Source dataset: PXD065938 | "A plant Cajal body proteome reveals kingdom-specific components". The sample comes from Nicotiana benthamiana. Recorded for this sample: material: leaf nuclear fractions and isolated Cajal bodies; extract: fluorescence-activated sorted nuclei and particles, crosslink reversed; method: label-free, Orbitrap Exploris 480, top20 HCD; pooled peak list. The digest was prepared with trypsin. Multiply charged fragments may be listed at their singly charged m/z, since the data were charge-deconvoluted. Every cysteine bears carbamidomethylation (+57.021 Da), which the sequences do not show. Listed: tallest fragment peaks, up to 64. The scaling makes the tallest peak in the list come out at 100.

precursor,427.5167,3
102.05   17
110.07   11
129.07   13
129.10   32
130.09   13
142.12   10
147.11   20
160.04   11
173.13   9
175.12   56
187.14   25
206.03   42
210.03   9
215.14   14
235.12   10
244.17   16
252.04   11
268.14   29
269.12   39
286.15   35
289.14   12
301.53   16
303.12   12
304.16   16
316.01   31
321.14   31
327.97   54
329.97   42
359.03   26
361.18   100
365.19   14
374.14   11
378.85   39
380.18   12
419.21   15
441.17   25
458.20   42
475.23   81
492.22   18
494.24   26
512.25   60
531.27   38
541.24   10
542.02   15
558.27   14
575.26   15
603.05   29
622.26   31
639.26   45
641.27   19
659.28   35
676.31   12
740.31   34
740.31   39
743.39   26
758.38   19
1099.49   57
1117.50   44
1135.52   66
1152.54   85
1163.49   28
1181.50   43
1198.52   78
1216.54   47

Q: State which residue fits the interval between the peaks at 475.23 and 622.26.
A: That is a gap of 147.03, so it matches methionine (M) with oxidation (residue mass 147.04).

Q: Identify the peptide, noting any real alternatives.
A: ERPEM[+15.9949]M[+15.9949]NGER
Certainty: 0.99

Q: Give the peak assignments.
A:
102.05 a1
175.12 y1
268.14 b2-18
269.12 b2-17
286.15 b2
303.12 y5-17^2
304.16 y2
321.14 b5-18^2
361.18 y3
365.19 b3-18
374.14 int(PEM[+15.9949])
458.20 y4-17
475.23 y4
494.24 b4-18
512.25 b4
558.27 y5-64
622.26 y5
641.27 b5-18
659.28 b5

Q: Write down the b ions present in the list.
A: b2, b4 and b5.